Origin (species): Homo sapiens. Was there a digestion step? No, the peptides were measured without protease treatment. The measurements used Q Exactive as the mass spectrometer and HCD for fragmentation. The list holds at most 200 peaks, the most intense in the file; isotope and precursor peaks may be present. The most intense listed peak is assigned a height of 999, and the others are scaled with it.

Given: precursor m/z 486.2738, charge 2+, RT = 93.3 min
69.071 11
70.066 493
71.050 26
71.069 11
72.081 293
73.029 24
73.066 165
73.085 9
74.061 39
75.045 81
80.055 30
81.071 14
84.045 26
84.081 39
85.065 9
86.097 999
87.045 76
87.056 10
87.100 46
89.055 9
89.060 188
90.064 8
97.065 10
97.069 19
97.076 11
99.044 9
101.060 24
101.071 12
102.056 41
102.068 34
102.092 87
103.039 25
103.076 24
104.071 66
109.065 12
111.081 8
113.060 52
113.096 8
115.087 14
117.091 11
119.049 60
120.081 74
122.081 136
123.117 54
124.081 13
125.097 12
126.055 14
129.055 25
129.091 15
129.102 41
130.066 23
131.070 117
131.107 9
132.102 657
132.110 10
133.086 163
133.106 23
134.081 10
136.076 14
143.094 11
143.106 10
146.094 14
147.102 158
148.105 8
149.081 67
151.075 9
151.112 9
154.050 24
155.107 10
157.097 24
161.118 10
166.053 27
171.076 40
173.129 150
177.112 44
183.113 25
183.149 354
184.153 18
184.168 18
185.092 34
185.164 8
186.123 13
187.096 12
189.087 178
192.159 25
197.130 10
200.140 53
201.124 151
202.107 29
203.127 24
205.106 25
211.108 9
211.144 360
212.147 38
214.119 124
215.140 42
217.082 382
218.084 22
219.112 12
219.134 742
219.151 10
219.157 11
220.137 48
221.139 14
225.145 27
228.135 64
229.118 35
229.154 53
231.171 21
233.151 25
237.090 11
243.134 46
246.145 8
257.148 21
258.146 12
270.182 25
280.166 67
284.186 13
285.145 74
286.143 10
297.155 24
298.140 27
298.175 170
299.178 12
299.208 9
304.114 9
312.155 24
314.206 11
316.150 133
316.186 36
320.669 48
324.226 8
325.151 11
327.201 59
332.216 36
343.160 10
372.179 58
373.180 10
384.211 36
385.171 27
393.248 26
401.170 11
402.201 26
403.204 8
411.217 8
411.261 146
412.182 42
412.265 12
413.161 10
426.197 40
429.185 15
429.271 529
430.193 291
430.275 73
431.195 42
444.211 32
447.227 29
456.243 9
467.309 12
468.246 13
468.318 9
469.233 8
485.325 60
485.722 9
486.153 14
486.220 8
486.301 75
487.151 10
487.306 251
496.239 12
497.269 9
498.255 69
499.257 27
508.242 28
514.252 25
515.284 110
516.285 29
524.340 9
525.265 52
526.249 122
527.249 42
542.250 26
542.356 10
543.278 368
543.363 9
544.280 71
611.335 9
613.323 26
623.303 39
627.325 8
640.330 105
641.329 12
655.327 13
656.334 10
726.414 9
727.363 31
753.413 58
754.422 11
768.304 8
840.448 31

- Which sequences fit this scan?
  SEVNIPLSL
Est. probability: 99%

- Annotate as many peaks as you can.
  132.102  y1+
219.134  y2+
332.216  y3+
429.271  y4+
542.356  y5+
217.082  b2+
316.150  b3+
430.193  b4+
543.278  b5+
640.330  b6+
753.413  b7+
840.448  b8+
201.124  y2-H2O+
314.206  y3-H2O+
411.261  y4-H2O+
524.340  y5-H2O+
298.140  b3-H2O+
412.182  b4-H2O+
525.265  b5-H2O+
526.249  b5-NH3+
623.303  b6-NH3+
189.087  a2+
402.201  a4+
515.284  a5+
183.149  internal IP-CO
186.123  internal VN-CO
200.140  internal NI-CO
211.108  internal EV-H2O
211.144  internal IP
214.119  internal VN
228.135  internal NI
229.118  internal EV
280.166  internal PLS-H2O
298.175  internal PLS
324.226  internal IPL
325.151  internal EVN-H2O
327.201  internal VNI
343.160  internal EVN
456.243  internal EVNI
70.066  Imm-P
72.081  Imm-V
84.045  Imm-E-H2O
86.097  Imm-L/I
87.056  Imm-N
102.056  Imm-E
71.069  Imm-P 13C
73.085  Imm-V 13C
87.100  Imm-L/I 13C
133.106  y1+ 13C
184.153  internal IP-CO 13C
212.147  internal IP 13C
218.084  b2+ 13C
220.137  y2+ 13C
221.139  y2+ 13C2
299.178  internal PLS 13C
403.204  a4+ 13C
412.265  y4-H2O+ 13C
430.275  y4+ 13C
431.195  b4+ 13C
516.285  a5+ 13C
527.249  b5-NH3+ 13C
544.280  b5+ 13C
641.329  b6+ 13C
754.422  b7+ 13C